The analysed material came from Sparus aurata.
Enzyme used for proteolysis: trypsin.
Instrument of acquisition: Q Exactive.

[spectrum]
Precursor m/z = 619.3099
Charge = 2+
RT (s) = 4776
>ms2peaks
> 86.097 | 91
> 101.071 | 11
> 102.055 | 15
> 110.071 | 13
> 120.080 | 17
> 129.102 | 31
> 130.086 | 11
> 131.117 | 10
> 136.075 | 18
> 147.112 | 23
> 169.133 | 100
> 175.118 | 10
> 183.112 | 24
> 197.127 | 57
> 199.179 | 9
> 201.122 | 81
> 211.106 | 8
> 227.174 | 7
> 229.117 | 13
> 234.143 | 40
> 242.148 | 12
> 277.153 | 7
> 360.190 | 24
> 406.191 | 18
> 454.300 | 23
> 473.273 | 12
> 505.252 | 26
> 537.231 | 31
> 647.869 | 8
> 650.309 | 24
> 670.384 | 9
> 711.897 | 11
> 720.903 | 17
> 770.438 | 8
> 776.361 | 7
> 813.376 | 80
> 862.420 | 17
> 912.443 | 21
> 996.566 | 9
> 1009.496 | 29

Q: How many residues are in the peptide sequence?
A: Residues: 11.

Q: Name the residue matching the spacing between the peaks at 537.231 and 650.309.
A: Between the peaks lies a gap of 113.078, matching leucine or isoleucine (L/I), for which the residue mass is 113.084.

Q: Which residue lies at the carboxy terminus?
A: K = lysine.

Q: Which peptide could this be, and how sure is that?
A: {"EVPVYLMGDSK": "very high, 99%"}

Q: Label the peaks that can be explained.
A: L/I immonium 86.10, a1 102.06, y1-H2O 129.10, y1-NH3 130.09, Y immonium 136.08, y1 147.11, VP-CO internal 169.13, VP internal 197.13, a2 201.12, b2-H2O 211.11, b2 229.12, y2 234.14, YL internal 277.15, PVY internal 360.19, y4 406.19, PVYL internal 473.27, y9++ 505.25, y5 537.23, y6 650.31, y7 813.38, y8 912.44, y9 1009.50

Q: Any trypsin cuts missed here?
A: None were missed.